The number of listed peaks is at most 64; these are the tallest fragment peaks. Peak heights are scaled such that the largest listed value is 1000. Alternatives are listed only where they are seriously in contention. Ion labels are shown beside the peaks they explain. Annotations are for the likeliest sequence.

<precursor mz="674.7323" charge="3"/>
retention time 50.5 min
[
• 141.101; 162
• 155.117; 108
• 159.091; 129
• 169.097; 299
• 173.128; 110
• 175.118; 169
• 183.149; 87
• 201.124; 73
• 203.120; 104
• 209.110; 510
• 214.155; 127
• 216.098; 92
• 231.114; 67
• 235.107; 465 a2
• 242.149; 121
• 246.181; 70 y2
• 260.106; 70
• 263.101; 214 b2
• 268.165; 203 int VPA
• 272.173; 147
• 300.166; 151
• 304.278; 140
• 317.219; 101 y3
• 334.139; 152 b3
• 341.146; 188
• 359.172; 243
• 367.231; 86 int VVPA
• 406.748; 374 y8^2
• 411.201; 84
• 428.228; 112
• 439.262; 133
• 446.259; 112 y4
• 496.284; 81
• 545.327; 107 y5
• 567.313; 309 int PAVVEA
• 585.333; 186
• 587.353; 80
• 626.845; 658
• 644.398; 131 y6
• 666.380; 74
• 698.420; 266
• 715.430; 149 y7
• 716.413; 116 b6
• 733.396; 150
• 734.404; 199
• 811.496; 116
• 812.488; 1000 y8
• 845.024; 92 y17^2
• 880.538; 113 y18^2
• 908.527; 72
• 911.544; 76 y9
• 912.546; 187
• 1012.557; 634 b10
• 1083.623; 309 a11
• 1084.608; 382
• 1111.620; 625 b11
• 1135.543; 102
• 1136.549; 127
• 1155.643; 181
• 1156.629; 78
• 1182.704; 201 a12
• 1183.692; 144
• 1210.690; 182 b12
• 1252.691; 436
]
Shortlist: {"DFALLRPAAGVVPAVVEAVK": 0.99}
Modified residues: none
Chemical formula: C94H156N24O25
Monoisotopic mass: 2021.1673 Da
Intensity explained: 46%
Backbone bonds with an ion: 12 of 19
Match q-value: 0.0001
Order taken from the database: D1-F2, L4-R6, P7-G10, V19-K20

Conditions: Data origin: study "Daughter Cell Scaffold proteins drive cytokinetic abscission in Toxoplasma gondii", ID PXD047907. The material is from Toxoplasma gondii GT1. The study characterises Daughter Cell Scaffold proteins (DCS1, DCS2, PP2A-B2/DCS3) needed for cytokinetic abscission in Toxoplasma gondii tachyzoites. HA-tagged auxin-degradable strains and the parental Tir1 strain were used in anti-HA co-immunoprecipitations, with input and bound fractions analysed by mass spectrometry to find interacting partners. The sample: material: tachyzoites. The sample was digested using trypsin. Which instrument? Q Exactive.